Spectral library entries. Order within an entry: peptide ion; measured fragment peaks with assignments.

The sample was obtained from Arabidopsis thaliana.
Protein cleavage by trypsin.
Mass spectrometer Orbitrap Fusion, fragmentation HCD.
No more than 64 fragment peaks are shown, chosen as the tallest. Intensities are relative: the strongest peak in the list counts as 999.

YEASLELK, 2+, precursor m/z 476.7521
```
79.492 -- 37
86.096 -- 72 "Imm-L/I"
102.055 -- 74 "Imm-E"
105.260 -- 38
129.102 -- 39 "y(1)-H2O"
136.076 -- 999 "Imm-Y"
147.043 -- 36
147.113 -- 92 "y(1)"
181.622 -- 89
202.086 -- 110
203.396 -- 38
254.150 -- 66
260.197 -- 168 "y(2)"
265.118 -- 417 "a(2)"
293.114 -- 150 "b(2)"
371.230 -- 74 "y(3)-H2O"
383.192 -- 47
389.234 -- 43
401.201 -- 71 "int. EASL"
530.250 -- 56
587.348 -- 53
589.355 -- 68 "y(5)"
660.392 -- 387 "y(6)"
789.438 -- 147 "y(7)"
```
Probability: 0.99

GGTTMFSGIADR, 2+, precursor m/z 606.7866
```
86.095 -- 19 "Imm-L/I"
104.052 -- 20 "Imm-M"
120.079 -- 28 "Imm-F"
130.085 -- 20
157.096 -- 71
158.091 -- 16 "y(1)-NH3"
170.091 -- 62
175.117 -- 213 "y(1)"
181.629 -- 33
185.090 -- 72
188.103 -- 18 "a(3)"
198.086 -- 65 "b(3)-H2O"
205.098 -- 76 "int. TM-CO"
215.084 -- 20 "int. TM-H2O"
216.096 -- 58 "b(3)"
224.102 -- 17
233.093 -- 44 "int. TM"
253.128 -- 19
254.111 -- 53
255.109 -- 43
271.138 -- 63
271.174 -- 19
273.118 -- 30 "y(2)-NH3"
281.123 -- 117
288.201 -- 245
290.144 -- 33 "y(2)"
299.133 -- 204 "b(4)-H2O"
310.150 -- 24
316.131 -- 17
317.141 -- 38 "b(4)"
336.165 -- 45
337.150 -- 46
344.154 -- 34 "y(3)-NH3"
354.175 -- 80
355.167 -- 27
361.181 -- 99 "y(3)"
372.186 -- 69
386.149 -- 27
402.177 -- 24
412.163 -- 73
430.173 -- 72 "b(5)-H2O"
448.184 -- 17 "b(5)"
474.264 -- 23 "y(4)"
519.247 -- 25
531.286 -- 195 "y(5)"
532.280 -- 142
541.258 -- 27
559.232 -- 29
577.239 -- 21 "b(6)-H2O"
580.266 -- 17
589.276 -- 81
590.294 -- 25
618.318 -- 401 "y(6)"
747.377 -- 25 "y(7)-H2O"
748.374 -- 52
749.364 -- 19
765.386 -- 566 "y(7)"
766.389 -- 999
879.421 -- 16
896.426 -- 160 "y(8)"
897.430 -- 540
980.468 -- 17
997.471 -- 22 "y(9)"
998.477 -- 159
```
Probability: 0.99

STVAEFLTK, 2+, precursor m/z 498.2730
```
86.096 -- 192 "Imm-L/I"
90.908 -- 63
98.060 -- 103
110.071 -- 172
116.070 -- 360
117.306 -- 64
119.968 -- 62
120.081 -- 132 "Imm-F"
122.111 -- 68
129.102 -- 110 "y(1)-H2O"
136.075 -- 393
143.081 -- 279
143.117 -- 84 "int. VA-CO"
147.113 -- 105 "y(1)"
156.077 -- 100
161.092 -- 465 "a(2)"
171.076 -- 198 "b(2)-H2O"
171.113 -- 125 "int. VA"
173.129 -- 167
181.623 -- 127
181.639 -- 95
184.356 -- 61
189.087 -- 362 "b(2)"
201.086 -- 94 "int. AE"
217.312 -- 63
248.161 -- 262 "y(2)"
270.145 -- 225 "b(3)-H2O"
333.979 -- 67
342.143 -- 82
348.155 -- 225 "int. AEF"
361.246 -- 93 "y(3)"
477.790 -- 72
508.313 -- 199 "y(4)"
582.308 -- 77
585.247 -- 72
637.358 -- 258 "y(5)"
708.393 -- 999 "y(6)"
782.487 -- 68
807.461 -- 640 "y(7)"
```
Probability: 0.99

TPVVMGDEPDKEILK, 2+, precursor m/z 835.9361
```
129.102 -- 152 "y(1)-H2O"
130.086 -- 89 "y(1)-NH3"
136.076 -- 76
147.113 -- 153 "y(1)"
169.134 -- 158 "int. PV-CO"
171.113 -- 266 "a(2)"
171.149 -- 99
181.621 -- 185
197.128 -- 212 "int. PV"
199.107 -- 427 "b(2)"
260.197 -- 166 "y(2)"
280.167 -- 172 "b(3)-H2O"
296.198 -- 228 "int. PVV"
298.176 -- 999 "b(3)"
341.183 -- 154 "int. PDK"
369.251 -- 208 "a(4)"
373.279 -- 100 "y(3)"
397.245 -- 612 "b(4)"
447.093 -- 66
448.096 -- 86
452.205 -- 63
470.227 -- 130 "int. EPDK"
502.330 -- 69 "y(4)"
528.286 -- 93 "b(5)"
583.311 -- 79 "int. PDKEI"
630.420 -- 137 "y(5)"
631.420 -- 140
638.322 -- 136
670.397 -- 89
687.856 -- 181
696.394 -- 117 "int. PDKEIL"
697.398 -- 168
700.333 -- 76 "b(7)"
706.840 -- 85
737.394 -- 78
742.269 -- 79
771.317 -- 85
785.914 -- 191
826.454 -- 62
827.421 -- 73 "p-NH3^2"
830.373 -- 76
842.500 -- 235 "y(7)"
843.500 -- 267
885.380 -- 84
902.349 -- 66
903.365 -- 94
954.540 -- 67
971.543 -- 133 "y(8)"
998.484 -- 90
1002.410 -- 84
1015.437 -- 112
1016.437 -- 121
1086.552 -- 96
1115.499 -- 75
1143.586 -- 315 "y(10)"
1144.596 -- 616
1228.601 -- 84
1274.635 -- 274 "y(11)"
1275.634 -- 805
1281.578 -- 76 "b(12)-NH3"
1299.602 -- 111
1373.697 -- 84 "y(12)"
1374.704 -- 459
1473.776 -- 155
```
Probability: 0.99